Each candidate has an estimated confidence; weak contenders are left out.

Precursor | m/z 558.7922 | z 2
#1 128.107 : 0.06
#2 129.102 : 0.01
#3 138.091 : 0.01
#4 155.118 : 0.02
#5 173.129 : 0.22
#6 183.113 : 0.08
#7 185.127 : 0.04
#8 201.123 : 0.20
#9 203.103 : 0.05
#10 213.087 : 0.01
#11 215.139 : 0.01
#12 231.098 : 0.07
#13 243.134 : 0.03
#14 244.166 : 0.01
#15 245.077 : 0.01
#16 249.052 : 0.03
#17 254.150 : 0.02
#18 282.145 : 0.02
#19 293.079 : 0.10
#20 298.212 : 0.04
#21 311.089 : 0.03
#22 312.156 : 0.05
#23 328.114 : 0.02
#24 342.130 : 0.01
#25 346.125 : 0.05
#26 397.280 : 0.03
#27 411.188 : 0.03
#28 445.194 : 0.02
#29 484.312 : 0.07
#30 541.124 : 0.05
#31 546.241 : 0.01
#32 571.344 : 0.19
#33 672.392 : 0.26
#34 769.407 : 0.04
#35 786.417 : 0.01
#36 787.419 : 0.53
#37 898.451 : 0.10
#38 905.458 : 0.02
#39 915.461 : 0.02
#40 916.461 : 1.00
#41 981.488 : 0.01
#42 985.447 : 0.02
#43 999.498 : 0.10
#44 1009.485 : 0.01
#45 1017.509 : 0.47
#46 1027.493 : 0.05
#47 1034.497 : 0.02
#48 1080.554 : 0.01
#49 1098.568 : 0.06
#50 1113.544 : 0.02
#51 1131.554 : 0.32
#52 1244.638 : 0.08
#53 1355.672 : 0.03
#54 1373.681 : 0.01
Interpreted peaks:
- y1 +R(+10.01), 185.127
- y2 +L, 298.212
- y3 +V, 397.280
- y4 +S, 484.312
- y5 +S, 571.344
- y6 +T, 672.392
- y7 +D, 787.419
- y8 +E, 916.461
- y9 +T, 1017.509
- b2 +VT, 201.123
- b4 +ED, 445.194
- b5 +T, 546.241
- y7-H2O, 769.407
- y8-H2O, 898.451
- y9-H2O, 999.498
- b2-H2O, 183.113
- b3-H2O, 312.156
- a2, 173.129
- internal-TE-CO, 203.103
- internal-TE-H2O, 213.087
- internal-TE, 231.098
- internal-ED, 245.077
- internal-TED-H2O, 328.114
- internal-TED, 346.125
Suggested sequence: VTEDTSSVLR(+10.01) (almost certain, 99%)
Molecular formula: C39[13C]6H79N9[15N]4O19 | Monoisotopic mass: 1115.5698 Da | Mass error: +0.1 ppm | Cleavages seen: 9 of 9 | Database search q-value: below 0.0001 | Protein match: Propionyl-CoA carboxylase alpha chain, mitochondrial (PCCA, P05165) | Residues: 654-663 | Order not shown by the fragments: none

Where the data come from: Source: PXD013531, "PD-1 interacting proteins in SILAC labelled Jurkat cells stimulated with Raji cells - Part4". Sample origin: Homo sapiens. Recorded for this sample: strain: Jurkat T cells with heavy-labelled Raji B cells; material: PD-1-OST affinity-purified complexes from cell lysate; extract: Strep-Tactin affinity purification. Cleaved with trypsin. Spectra from Orbitrap Fusion Lumos. Where isotope peaks gave a fragment's charge, it was converted to its singly charged m/z.